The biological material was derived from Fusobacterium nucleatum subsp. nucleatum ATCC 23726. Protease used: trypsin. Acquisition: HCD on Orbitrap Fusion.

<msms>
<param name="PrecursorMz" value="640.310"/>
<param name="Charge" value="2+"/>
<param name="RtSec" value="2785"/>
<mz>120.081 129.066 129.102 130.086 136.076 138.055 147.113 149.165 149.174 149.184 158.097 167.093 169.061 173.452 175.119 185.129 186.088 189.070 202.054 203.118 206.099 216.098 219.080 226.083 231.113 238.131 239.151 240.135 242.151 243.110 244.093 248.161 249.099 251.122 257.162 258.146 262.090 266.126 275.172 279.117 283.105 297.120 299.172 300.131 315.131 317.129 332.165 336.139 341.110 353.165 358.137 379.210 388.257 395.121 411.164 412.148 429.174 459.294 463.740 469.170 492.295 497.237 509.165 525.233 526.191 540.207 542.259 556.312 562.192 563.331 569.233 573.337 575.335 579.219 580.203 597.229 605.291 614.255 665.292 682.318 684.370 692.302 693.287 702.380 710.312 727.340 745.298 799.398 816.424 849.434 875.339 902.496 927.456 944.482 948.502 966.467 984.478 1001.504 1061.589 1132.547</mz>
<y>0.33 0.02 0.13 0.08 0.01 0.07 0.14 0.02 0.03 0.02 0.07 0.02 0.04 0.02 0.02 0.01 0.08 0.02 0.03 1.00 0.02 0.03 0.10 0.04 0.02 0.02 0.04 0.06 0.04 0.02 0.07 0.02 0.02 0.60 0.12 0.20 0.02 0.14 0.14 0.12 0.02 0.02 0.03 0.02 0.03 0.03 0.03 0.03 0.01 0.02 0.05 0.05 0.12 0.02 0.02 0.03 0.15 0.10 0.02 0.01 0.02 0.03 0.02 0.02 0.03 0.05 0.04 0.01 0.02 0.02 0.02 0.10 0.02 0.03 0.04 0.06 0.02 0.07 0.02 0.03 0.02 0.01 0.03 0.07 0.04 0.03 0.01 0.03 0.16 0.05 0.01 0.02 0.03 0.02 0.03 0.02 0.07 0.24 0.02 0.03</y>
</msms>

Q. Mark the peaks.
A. F immonium = 120.081, y1-H2O = 129.102, y1-NH3 = 130.086, y1 = 147.113, internal AI = 185.129, internal GQ = 186.088, internal MG = 189.070, internal NE-CO = 216.098, internal NE-H2O = 226.083, internal IQ = 242.151, internal QN = 243.110, internal NE = 244.093, a2 = 251.122, y2-H2O = 257.162, y2-NH3 = 258.146, y2 = 275.172, b2 = 279.117, internal ENA-H2O = 297.120, internal NAI = 299.172, internal GQN = 300.131, internal ENA = 315.131, internal MGQ = 317.129, b3 = 336.139, internal NEN = 358.137, y3 = 388.257, internal GQNE = 429.174, y4 = 459.294, y8-H2O²⁺ = 463.740, y5-NH3 = 556.312, y5 = 573.337, y6-H2O = 684.370, y6 = 702.380, y7-NH3 = 799.398, y7 = 816.424, b8-NH3 = 875.339, y8-NH3 = 927.456, y8 = 944.482, y9-NH3 = 984.478, y9 = 1001.504, y10 = 1132.547

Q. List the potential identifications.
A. FMGQNENAIQK
Confidence in the match: 0.99
Other candidates: -